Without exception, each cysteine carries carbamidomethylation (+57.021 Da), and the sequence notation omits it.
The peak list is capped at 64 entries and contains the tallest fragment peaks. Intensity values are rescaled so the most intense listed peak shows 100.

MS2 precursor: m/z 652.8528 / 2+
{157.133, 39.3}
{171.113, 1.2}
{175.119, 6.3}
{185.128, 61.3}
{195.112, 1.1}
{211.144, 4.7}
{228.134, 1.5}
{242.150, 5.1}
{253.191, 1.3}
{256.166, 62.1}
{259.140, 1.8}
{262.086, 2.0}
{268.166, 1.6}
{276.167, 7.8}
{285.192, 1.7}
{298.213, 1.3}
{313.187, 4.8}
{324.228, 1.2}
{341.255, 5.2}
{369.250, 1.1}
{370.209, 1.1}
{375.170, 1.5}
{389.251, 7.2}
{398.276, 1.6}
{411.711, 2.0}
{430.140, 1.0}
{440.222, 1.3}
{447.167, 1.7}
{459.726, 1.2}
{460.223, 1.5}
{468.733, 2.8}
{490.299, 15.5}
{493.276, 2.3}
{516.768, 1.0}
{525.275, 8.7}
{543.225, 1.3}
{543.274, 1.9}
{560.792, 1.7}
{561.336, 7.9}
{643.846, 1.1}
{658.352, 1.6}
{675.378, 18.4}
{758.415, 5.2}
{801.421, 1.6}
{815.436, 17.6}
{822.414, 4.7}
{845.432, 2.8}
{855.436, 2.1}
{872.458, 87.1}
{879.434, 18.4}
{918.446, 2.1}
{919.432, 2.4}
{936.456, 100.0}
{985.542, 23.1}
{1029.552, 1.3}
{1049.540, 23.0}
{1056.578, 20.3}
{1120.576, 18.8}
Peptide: ALALGGM[Oxidation]NATLTR (confident)
Mods: oxidation on M7
Monoisotopic mass: 1303.6918 Da
Precursor mass error: -0.6 ppm
Share of listed intensity explained: 95%
Bond coverage: 11 of 12
Protein: Proprotein convertase, P (Fjoh_0798, A5FLU4)
Protein positions: 214-226
Taxon: Flavobacterium johnsoniae
Observed mass: 1303.691 Da
Matched peaks: 157.133 a2; 171.113 LG internal; 175.119 y1; 185.128 b2; 228.134 LGG internal; 242.150 ALG internal; 256.166 b3; 259.140 y2-NH3; 262.086 M[Oxidation]N internal; 276.167 y2; 298.213 LAL internal; 341.255 a4; 369.250 b4; 375.170 LGGM[Oxidation] internal; 389.251 y3; 411.711 y7(2+); 440.222 y8(2+); 459.726 y9-H2O(2+); 460.223 y9-NH3(2+); 468.733 y9(2+); 490.299 y4; 493.276 y10-CH4SO(2+); 525.275 y10(2+); 560.792 y11(2+); 561.336 y5; 643.846 p-H2O(2+); 658.352 y6-NH3; 675.378 y6; 758.415 y7-CH4SO; 815.436 y8-CH4SO; 822.414 y7; 872.458 y9-CH4SO; 879.434 y8; 918.446 y9-H2O; 919.432 y9-NH3; 936.456 y9; 985.542 y10-CH4SO; 1049.540 y10; 1056.578 y11-CH4SO; 1120.576 y11

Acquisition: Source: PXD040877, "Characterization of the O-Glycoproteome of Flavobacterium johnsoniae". Species: Flavobacterium johnsoniae UW101. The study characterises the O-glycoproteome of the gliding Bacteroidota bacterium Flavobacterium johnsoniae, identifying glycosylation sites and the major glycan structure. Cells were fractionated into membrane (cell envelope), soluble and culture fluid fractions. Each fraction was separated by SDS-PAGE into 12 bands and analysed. Sample details: strain: UW101; extract: SDS-PAGE gel bands, trypsin digest. enzyme=trypsin. Acquisition instrument: Orbitrap Fusion Lumos.